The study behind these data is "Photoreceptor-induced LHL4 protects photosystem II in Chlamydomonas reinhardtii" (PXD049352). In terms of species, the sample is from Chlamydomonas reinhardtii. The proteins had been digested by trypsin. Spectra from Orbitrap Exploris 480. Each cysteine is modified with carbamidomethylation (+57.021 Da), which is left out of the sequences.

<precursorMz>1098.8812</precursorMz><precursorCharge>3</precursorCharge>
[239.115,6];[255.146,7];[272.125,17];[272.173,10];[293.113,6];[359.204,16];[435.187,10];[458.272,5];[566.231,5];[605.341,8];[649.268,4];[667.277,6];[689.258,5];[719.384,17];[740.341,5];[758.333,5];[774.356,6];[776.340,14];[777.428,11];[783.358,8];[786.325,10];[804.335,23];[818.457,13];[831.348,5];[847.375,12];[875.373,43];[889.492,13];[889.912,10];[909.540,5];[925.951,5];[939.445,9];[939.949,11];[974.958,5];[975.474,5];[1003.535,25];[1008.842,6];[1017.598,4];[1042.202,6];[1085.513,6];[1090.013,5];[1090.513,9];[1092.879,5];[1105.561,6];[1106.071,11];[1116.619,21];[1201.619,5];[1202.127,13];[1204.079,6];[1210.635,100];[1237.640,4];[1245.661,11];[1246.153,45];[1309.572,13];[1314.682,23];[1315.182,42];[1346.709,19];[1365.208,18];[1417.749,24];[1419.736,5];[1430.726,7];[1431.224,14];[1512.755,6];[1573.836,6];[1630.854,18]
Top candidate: unassigned